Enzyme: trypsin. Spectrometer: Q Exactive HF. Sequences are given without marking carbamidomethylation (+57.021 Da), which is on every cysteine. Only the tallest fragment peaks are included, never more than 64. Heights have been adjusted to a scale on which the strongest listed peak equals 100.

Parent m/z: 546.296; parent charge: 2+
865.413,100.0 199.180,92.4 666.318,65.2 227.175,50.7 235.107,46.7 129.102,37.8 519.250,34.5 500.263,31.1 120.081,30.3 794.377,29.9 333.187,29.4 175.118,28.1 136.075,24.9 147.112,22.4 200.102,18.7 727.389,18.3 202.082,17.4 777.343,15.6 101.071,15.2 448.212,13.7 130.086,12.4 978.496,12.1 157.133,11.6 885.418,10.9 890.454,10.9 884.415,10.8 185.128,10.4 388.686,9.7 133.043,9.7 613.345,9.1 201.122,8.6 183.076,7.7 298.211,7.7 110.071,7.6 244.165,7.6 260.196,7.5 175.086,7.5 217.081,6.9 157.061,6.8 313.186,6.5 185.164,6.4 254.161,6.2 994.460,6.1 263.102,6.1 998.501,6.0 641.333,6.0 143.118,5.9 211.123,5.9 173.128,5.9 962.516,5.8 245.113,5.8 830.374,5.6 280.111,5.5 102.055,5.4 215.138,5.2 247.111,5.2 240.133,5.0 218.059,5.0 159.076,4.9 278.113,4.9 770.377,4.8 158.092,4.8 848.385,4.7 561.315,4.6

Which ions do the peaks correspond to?
175.118 (y1 +R) | 333.187 (y3 +SA) | 448.212 (y4 +D) | 519.250 (y5 +A) | 666.318 (y6 +F) | 794.377 (y7 +Q) | 865.413 (y8 +A) | 978.496 (y9 +L) | 227.175 (b2 +LL) | 298.211 (b3 +A) | 158.092 (y1-NH3) | 777.343 (y7-NH3) | 388.686 (y7-H2O++) | 848.385 (y8-NH3) | 199.180 (a2) | 157.133 (internal-LA-CO) | 159.076 (internal-SA) | 185.128 (internal-LA) | 200.102 (internal-AQ) | 313.186 (internal-LAQ) | 101.071 (imm. Q) | 120.081 (imm. F)

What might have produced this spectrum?
LLAQFADSAR - confident, 99%

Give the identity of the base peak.
mz=865.413; ion=y8; description=the last 8 residues (AQFADSAR), charge 1+

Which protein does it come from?
E1 ubiquitin-activating enzyme (LOC116294644, A0A6P8HP33, Actinia tenebrosa), residues 386 to 395.